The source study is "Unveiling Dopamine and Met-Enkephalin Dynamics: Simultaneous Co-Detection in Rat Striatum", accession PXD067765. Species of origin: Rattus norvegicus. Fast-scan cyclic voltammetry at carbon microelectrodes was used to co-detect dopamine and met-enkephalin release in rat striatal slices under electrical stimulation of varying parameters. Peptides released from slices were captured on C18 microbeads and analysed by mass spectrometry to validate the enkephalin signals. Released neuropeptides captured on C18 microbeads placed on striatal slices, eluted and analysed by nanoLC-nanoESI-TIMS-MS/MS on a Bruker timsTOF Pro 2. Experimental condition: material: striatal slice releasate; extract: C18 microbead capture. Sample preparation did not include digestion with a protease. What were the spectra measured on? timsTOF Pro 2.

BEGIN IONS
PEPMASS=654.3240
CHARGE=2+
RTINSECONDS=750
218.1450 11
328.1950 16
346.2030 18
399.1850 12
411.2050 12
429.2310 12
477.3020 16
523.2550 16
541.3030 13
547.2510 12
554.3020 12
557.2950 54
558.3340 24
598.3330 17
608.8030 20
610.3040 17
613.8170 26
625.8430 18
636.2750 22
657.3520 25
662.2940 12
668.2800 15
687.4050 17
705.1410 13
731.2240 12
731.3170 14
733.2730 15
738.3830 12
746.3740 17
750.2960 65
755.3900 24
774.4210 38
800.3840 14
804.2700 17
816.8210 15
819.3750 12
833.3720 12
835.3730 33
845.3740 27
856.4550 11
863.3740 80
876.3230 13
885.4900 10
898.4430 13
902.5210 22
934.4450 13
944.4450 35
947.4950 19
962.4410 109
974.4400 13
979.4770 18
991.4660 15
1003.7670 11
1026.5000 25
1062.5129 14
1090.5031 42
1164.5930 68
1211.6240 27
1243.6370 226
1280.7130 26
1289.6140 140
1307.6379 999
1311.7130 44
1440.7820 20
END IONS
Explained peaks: 218.1450: y2, 346.2030: y3, 558.3340: y5, 687.4050: y6, 774.4210: y7, 902.5210: y8, 1164.5930: y10, 750.2960: b6, 863.3740: b7, 962.4410: b8, 1090.5031: b9, 328.1950: y3-18, 885.4900: y8-17, 733.2730: b6-17, 845.3740: b7-18, 898.4430: b8-64, 944.4450: b8-18, 1026.5000: b9-64, 835.3730: a7, 934.4450: a8, 1062.5129: a9, 1307.6379: prec, 429.2310: internal-SELV
Match: [Acetyl]-TM[Oxidation]DKSELVQKA [secure, 99%]
PTMs: acetylation on the N-terminus and oxidation on M2 | Theoretical neutral mass: 1306.6439 Da | Precursor error: -8.0 ppm | Explained intensity: 62% | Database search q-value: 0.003 | Protein match: 14-3-3 protein beta/alpha (Ywhab, P35213) | Taxon: Rattus norvegicus | Observed mass: 1306.633 Da